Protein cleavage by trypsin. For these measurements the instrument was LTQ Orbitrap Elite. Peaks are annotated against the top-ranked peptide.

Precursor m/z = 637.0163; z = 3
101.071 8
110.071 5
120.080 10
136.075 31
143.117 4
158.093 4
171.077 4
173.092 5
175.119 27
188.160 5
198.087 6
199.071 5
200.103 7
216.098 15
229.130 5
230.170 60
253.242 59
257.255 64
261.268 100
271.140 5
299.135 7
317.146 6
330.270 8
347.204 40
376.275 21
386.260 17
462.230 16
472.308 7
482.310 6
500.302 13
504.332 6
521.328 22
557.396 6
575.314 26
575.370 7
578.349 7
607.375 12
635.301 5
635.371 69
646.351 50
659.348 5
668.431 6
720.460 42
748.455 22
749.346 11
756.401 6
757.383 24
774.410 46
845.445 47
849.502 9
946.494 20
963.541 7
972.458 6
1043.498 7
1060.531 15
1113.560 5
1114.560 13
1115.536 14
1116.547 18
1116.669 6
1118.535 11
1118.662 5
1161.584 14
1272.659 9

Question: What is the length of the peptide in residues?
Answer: Peptide length = 16 residues.

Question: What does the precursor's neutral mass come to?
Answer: The calculation (m/z − 1.00728) × 3 returns 1908.027 Da.

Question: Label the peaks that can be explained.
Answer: 175.119 -> y1 | 347.204 -> y3 | 462.230 -> y4 | 575.314 -> y5 | 646.351 -> y6 | 774.410 -> y7 | 845.445 -> y8 | 946.494 -> y9 | 1060.531 -> y10 | 1161.584 -> y11 | 521.328 -> b2 | 578.349 -> b3 | 635.371 -> b4 | 748.455 -> b5 | 849.502 -> b6 | 963.541 -> b7 | 158.093 -> y1-17 | 229.130 -> y2-17 | 756.401 -> y7-18 | 757.383 -> y7-17 | 659.348 -> b11-17^2+ | 607.375 -> a4 | 720.460 -> a5 | 173.092 -> internal TA | 198.087 -> internal TN-18 | 200.103 -> internal AQ | 216.098 -> internal TN | 271.140 -> internal AQA | 299.135 -> internal TNT-18 | 317.146 -> internal TNT | 472.308 -> internal K[+229.1629]GG | 101.071 -> imm Q | 136.075 -> imm Y | 230.170 -> cleaved tag

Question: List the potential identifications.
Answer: YK[+229.1629]GGITNTAQAIDTAR
ID confidence: 99%
Other possibilities: none